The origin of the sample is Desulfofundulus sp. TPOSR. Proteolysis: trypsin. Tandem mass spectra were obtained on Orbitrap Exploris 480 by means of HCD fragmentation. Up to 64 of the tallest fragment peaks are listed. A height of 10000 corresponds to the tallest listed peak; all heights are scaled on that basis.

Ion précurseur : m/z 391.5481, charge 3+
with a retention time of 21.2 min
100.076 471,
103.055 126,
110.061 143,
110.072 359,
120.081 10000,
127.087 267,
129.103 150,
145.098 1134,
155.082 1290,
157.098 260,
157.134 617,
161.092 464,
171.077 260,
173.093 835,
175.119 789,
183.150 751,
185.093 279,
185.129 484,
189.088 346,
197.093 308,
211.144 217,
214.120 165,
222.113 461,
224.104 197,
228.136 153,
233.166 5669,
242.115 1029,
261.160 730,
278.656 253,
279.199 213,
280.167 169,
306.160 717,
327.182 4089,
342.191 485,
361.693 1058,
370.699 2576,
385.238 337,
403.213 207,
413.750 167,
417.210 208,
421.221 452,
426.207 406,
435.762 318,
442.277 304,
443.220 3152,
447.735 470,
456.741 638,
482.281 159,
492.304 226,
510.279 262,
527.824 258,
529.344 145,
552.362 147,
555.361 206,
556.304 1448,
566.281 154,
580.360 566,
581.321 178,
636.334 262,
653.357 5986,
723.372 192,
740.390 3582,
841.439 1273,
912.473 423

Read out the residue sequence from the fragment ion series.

Precursor m/z 391.5481, charge 3+, neutral mass 1171.622 Da.

y ions read from the C-terminal end; the starting point is water plus a proton (19.018):
y1 175.119: +156.101 = R
y2 306.160: +131.041 = M
y3 443.220: +137.060 = H
y4 556.304: +113.084 = L/I
y5 653.357: +97.053 = P
y6 740.390: +87.033 = S
y7 841.439: +101.049 = T
y8 912.473: +71.034 = A
Last y -> MH+ (whole peptide): 260.16 = a gap (could be F + L/I, in either order)

Reading, N- to C-terminus: {260.16}ATSPLHMR (unresolved stretches are given as masses). L = Leu or Ile.

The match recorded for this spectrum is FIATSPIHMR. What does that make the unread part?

260.16 = FI (calculated 260.152)
Calculated mass 1171.617 Da; observed 1171.622 Da.

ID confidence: 99%
Peak assignments:
- immonium F, 120.08
- y5, 653.36
- a2, 233.17
- y5++, 327.18
- y6, 740.39
- y3, 443.22
- y6++, 370.70
- y4, 556.30
- AT-H2O internal, 155.08
- y7, 841.44
- AT-CO internal, 145.10
- y6-H2O++, 361.69
- AT internal, 173.09
- y1, 175.12
- PI-CO internal, 183.15
- b2, 261.16
- y2, 306.16
- y8++, 456.74
- IA-CO internal, 157.13
- IA internal, 185.13
- y8-H2O++, 447.74
- TS-CO internal, 161.09
- y3++, 222.11
- y7++, 421.22
- y8, 912.47
- immonium H, 110.07
- TS internal, 189.09
- SP internal, 185.09
- y5-NH3, 636.33
- SP-CO internal, 157.10
- TS-H2O internal, 171.08
- y4++, 278.66
- PI internal, 211.14